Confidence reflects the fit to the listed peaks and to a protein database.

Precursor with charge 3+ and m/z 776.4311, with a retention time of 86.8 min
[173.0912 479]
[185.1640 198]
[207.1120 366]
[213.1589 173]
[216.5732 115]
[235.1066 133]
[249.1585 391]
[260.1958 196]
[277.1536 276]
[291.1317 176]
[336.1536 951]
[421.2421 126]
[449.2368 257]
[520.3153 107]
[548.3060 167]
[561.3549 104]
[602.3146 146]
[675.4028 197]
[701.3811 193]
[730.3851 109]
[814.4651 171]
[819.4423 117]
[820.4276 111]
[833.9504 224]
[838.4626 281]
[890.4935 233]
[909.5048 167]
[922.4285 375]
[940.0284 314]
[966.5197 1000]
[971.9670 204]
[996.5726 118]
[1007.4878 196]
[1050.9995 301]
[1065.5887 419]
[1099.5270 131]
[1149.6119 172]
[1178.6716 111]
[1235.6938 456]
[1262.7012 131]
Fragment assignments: 173.0912 b2 | 185.1640 int(IV-CO) | 207.1120 int(AY-CO) | 213.1589 int(IV) | 235.1066 int(AY) | 249.1585 int(YI-CO) | 260.1958 y2 | 277.1536 int(YI) | 336.1536 b3 | 421.2421 a4 | 449.2368 b4 | 548.3060 b5 | 561.3549 y5 | 675.4028 y6 | 701.3811 b14-NH3++ | 833.9504 y16++ | 838.4626 y7 | 890.4935 y17++ | 909.5048 y8 | 940.0284 y18++ | 966.5197 y9 | 996.5726 y19++ | 1065.5887 y10 | 1149.6119 b11 | 1178.6716 y11 | 1235.6938 y12 | 1262.7012 b12
Rank 1: TAYIVITSDKGLVGAYNSTILK
Match confidence: very strong
Alternatives: none close
PTMs: none
Chemical formula: C106H175N25O33
Precursor error: -3.0 ppm
Matched intensity: 78%
Bonds covered: 14 of 21
Species: Streptococcus mutans
Precursor neutral mass: 2326.271 Da
Residues whose order the peaks leave open: T1-A2, T7-K10, S18-I20, L21-K22

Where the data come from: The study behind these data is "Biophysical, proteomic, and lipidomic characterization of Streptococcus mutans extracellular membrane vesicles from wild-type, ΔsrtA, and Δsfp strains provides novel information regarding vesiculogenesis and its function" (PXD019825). Sample from Streptococcus mutans serotype C. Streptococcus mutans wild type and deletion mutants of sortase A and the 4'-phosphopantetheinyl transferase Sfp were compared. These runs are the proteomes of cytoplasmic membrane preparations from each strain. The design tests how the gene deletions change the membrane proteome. Conditions of this sample: material: cytoplasmic membrane; medium: Terleckyj defined medium; genotype: srtA deletion. enzyme=trypsin. The experiment used Q Exactive HF as its mass spectrometer.